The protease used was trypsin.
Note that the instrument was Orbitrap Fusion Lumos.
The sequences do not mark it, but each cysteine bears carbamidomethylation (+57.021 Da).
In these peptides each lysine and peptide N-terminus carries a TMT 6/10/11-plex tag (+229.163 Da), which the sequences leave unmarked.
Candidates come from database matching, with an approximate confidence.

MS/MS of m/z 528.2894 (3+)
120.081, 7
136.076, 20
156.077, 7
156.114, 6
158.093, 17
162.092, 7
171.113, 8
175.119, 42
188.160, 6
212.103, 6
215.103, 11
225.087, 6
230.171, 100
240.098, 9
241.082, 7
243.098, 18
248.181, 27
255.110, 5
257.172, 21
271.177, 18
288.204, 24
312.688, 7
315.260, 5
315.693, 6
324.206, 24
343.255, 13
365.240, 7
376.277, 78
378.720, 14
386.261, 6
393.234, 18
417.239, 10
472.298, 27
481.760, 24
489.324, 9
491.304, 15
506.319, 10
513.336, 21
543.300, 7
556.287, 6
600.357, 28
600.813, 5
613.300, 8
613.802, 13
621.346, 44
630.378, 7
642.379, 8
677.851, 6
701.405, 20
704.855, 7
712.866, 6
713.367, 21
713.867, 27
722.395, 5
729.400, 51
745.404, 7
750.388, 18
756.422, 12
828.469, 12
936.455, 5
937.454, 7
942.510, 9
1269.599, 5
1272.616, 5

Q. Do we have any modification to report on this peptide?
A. No reportable modification.

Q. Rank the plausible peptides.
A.
* YLDEADRDK (prob. 99%)

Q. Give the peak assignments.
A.
230.17 → tag ion
376.28 → y1
621.35 → b3
481.76 → y6 2+
324.21 → y3 2+
136.08 → Y immonium
393.23 → b1
750.39 → b4
491.30 → y2
417.24 → y5 2+
506.32 → b2
365.24 → a1
745.40 → y4-NH3
630.38 → y3-NH3
315.69 → y3-NH3 2+
722.40 → a4
936.46 → b6